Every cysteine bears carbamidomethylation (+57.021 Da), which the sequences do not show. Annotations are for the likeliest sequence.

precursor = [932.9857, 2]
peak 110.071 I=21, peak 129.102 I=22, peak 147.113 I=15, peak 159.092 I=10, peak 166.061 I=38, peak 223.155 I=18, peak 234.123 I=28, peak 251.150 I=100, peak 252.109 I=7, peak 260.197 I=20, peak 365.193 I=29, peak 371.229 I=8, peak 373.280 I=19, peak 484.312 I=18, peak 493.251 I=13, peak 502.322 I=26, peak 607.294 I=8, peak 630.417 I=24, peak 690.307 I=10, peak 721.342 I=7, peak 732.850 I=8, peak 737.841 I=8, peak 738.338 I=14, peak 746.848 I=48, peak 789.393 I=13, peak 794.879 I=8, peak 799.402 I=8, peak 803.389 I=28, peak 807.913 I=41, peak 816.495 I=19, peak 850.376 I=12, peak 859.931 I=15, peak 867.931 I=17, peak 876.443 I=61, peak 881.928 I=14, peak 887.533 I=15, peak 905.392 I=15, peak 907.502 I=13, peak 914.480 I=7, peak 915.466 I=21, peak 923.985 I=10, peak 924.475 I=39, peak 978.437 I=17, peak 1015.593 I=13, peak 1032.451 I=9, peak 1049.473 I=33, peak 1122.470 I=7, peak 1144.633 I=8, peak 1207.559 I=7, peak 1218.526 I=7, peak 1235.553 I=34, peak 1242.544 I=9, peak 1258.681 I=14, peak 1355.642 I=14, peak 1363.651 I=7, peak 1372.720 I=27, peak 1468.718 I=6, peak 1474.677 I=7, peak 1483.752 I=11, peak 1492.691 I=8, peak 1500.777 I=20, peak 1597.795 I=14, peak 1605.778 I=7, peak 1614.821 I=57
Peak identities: 251.150: b2 | 876.443: y14(2+) | 1614.821: y13 | 746.848: b12(2+) | 807.913: y13(2+) | 924.475: p-NH3(2+) | 1235.553: b10 | 1049.473: b9 | 365.193: b3 | 803.389: b13(2+) | 1372.720: y11 | 502.322: y4 | 630.417: y5 | 129.102: y1-H2O | 110.071: imm. H | 260.197: y2 | 1500.777: y12 | 816.495: y6 | 373.280: y3 | 223.155: a2 | 484.312: y4-H2O | 867.931: y14-NH3(2+) | 978.437: b8 | 887.533: y7 | 147.113: y1 | 859.931: b14(2+) | 1258.681: y10 | 738.338: b12-NH3(2+) | 1597.795: y13-NH3 | 493.251: b4 | 1015.593: y8 | 850.376: b7 | 1483.752: y12-NH3 | 923.985: p-H2O(2+) | 159.092: imm. W | 1032.451: b9-NH3 | 737.841: b12-H2O(2+) | 799.402: y13-NH3(2+) | 1144.633: y9 | 794.879: b13-NH3(2+) | 371.229: int KEI | 1492.691: b12 | 607.294: b5 | 1218.526: b10-NH3 | 721.342: b6 | 1363.651: b11 | 252.109: int HN | 1207.559: a10 | 1474.677: b12-H2O | 1605.778: b13
Possible sequences: {"IHNQNNEQAWKEILK": "near certain"}
Modifications: none; Formula: C82H129N25O25; Monoisotopic mass: 1863.9591 Da; Share of listed intensity explained: 83%; Cleavages seen: 14 of 14; Species: Homo sapiens; Observed mass: 1863.957 Da

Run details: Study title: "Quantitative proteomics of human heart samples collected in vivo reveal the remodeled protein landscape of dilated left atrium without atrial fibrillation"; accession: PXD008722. The analysed material came from Homo sapiens. Deep label-free proteomics of cardiac biopsies taken during mitral valve surgery from patients with mitral valve regurgitation and dilated left atrium but no atrial fibrillation, comparing right atrium, left atrium and left ventricle. These runs cover only right atrial biopsies from three individuals, each pre-fractionated into 12 high-pH fractions. Peptides were generated by digestion with trypsin. Fragmentation was carried out by HCD, with Q Exactive as the instrument.